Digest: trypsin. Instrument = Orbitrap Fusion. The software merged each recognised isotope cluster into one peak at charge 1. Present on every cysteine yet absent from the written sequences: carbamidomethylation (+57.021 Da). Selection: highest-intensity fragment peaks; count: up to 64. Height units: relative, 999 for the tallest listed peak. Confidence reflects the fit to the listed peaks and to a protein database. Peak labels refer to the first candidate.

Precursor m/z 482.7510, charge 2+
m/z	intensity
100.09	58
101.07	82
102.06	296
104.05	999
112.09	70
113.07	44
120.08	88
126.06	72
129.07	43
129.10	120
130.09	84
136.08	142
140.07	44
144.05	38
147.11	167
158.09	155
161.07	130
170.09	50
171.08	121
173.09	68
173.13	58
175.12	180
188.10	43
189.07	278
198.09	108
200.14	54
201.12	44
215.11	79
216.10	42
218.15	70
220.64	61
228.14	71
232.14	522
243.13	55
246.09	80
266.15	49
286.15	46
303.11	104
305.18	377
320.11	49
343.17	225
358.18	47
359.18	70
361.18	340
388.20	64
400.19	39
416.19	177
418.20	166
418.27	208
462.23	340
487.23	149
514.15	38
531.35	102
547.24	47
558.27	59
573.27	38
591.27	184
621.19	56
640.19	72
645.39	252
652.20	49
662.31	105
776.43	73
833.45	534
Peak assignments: 147.11 (y1 +K); 218.15 (y2 +A); 305.18 (y3 +S); 418.27 (y4 +I); 531.35 (y5 +I); 645.39 (y6 +N); 776.43 (y7 +M); 833.45 (y8 +G); 189.07 (b2 +MG); 320.11 (b3 +M); 129.10 (y1-H2O); 130.09 (y1-NH3); 200.14 (y2-H2O); 201.12 (y2-NH3); 161.07 (a2); 303.11 (internal GMN); 359.18 (internal MNI); 416.19 (internal GMNI); 104.05 (M immonium)
Assignment: MGMNIISAK
P(correct): 99%
Elemental formula: C40H73N11O12S2
Calculated monoisotopic mass: 963.4882 Da
Cleavages seen: 8 of 8
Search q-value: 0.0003